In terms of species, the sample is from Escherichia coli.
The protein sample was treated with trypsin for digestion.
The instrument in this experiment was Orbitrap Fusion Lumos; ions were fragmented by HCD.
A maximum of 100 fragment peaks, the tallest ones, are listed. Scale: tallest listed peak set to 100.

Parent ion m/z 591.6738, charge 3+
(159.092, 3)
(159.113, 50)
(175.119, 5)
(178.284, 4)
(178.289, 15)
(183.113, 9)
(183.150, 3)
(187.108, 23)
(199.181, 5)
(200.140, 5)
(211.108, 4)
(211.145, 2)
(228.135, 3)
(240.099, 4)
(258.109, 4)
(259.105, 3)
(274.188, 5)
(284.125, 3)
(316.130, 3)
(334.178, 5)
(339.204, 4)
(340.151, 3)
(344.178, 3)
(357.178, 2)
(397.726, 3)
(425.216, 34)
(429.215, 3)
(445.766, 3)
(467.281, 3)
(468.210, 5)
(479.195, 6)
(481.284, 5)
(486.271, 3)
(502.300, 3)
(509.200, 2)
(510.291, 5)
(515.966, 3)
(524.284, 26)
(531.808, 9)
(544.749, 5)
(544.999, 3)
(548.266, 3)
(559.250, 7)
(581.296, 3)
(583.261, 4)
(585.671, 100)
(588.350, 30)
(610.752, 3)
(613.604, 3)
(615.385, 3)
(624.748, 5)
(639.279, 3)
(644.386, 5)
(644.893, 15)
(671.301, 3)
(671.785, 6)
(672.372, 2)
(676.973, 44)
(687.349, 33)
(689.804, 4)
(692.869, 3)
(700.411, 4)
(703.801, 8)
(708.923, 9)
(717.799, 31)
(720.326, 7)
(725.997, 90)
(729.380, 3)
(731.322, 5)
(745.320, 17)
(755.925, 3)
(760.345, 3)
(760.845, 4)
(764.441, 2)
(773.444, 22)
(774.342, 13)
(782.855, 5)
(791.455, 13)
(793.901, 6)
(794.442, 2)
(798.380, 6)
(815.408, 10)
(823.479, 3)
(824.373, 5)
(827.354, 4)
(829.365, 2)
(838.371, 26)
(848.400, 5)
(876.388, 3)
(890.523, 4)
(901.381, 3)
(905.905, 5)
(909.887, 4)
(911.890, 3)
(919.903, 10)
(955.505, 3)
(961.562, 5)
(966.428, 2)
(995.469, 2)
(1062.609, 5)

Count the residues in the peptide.
It has 15 residues.

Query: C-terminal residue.
It is arginine (R).

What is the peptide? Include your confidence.
QVEQILTAVFNINKR
Probability correct: 99%

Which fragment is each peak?
y1 = 175.119 | y5 = 644.386 | y6 = 791.455 | y7 = 890.523 | y7 2+ = 445.766 | y8 = 961.562 | y8 2+ = 481.284 | y9 = 1062.609 | y9 2+ = 531.808 | y10 2+ = 588.350 | y11 2+ = 644.893 | y12 2+ = 708.923 | y13 2+ = 773.444 | y13 3+ = 515.966 | b2 = 228.135 | b3 = 357.178 | y12-NH3 2+ = 700.411 | y13-H2O 2+ = 764.441 | b2-NH3 = 211.108 | b3-NH3 = 340.151 | b4-NH3 = 468.210 | b5-NH3 = 581.296 | b7-H2O = 794.442 | a2 = 200.140 | precursor-H2O 3+ = 585.671